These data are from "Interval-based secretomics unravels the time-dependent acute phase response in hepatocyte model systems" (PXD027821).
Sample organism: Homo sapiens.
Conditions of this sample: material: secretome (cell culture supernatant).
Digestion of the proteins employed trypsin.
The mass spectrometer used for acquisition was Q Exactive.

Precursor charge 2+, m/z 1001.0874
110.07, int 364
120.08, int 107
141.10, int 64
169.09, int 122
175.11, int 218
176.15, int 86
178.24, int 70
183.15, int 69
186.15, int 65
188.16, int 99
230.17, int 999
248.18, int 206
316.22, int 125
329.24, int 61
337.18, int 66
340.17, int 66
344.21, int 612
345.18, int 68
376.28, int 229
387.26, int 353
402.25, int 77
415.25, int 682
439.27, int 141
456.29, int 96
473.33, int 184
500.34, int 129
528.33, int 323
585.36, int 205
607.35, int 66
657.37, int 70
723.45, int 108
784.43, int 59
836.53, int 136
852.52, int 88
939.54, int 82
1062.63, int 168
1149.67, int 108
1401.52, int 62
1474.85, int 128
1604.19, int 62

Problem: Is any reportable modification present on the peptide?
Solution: Yes, a TMT 6/10/11-plex tag on the N-terminus.

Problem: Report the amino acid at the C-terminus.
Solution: R, that is, arginine.

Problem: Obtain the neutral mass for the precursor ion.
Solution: Applying (m/z − 1.00728) × 2 yields 2000.160 Da.

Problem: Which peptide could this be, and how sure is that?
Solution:
1. [TMT6plex]-NALGPGLSPELGPLPALR (confidence 0.99)

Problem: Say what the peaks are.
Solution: 230.17 = whole tag, 316.22 = a1, 344.21 = b1, 387.26 = a2, 415.25 = b2, 439.27 = y4-17, 456.29 = y4, 500.34 = a3, 528.33 = b3, 585.36 = b4, 607.35 = internal-PELGPL, 723.45 = y7, 836.53 = y8, 852.52 = b7, 939.54 = b8, 1062.63 = y10, 1149.67 = y11

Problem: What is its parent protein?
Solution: Leucine-rich repeat-containing protein 47 (LRRC47, Q8N1G4), residues 85 to 102.

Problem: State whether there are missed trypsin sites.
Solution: No missed cleavages.

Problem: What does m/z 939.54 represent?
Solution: Peak at m/z 939.54, assigned b8: the first 8 residues (NALGPGLS), charge 1+.